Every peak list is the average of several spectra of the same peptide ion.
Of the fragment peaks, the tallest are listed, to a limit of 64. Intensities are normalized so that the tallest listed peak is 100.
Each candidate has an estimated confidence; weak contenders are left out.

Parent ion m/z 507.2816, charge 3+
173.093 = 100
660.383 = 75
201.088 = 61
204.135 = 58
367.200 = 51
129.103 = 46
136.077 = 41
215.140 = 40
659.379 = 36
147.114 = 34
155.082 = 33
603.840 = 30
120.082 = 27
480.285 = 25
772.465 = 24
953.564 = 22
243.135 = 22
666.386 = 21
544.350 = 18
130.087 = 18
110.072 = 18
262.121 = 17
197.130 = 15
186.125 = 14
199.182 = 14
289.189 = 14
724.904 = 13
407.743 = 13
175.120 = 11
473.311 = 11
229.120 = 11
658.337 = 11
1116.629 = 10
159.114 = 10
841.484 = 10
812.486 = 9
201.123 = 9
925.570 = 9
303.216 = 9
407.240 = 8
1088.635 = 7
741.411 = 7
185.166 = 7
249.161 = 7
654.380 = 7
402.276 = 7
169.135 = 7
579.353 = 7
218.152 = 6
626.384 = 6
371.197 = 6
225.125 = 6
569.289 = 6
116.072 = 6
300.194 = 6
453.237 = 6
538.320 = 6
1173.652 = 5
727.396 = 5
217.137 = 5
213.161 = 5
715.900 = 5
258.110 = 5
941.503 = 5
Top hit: AEIMRGPVSVLYGK, very strong, 99%
Mods: none; Elemental formula: C68H114N18O19S; Protein match: Ferrichrome outer membrane transporter/phage receptor (fhuA, P06971); Taxon: Escherichia coli
Fragment assignments: 173.093 = a_2, 660.383 = y_12^2, 201.088 = b_2, 204.135 = y_2, 367.200 = y_3, 129.103 = y_1-H2O, 136.077 = immonium Y, 215.140 = int(EI-CO), 659.379 = int(PVSVLY), 147.114 = y_1, 155.082 = int(GP), 603.840 = y_11^2, 480.285 = y_4, 243.135 = int(EI), 666.386 = y_6, 130.087 = y_1-NH3, 197.130 = int(PV), 186.125 = y_2-H2O, 724.904 = y_13^2, 658.337 = b_6, 185.166 = int(VL-CO), 169.135 = int(PV-CO), 579.353 = y_5, 225.125 = int(EI-H2O), 300.194 = int(SVL), 538.320 = y_10^2, 213.161 = int(VL), 715.900 = y_13-H2O^2

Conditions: Organism: Escherichia coli. Ions fragmented via HCD.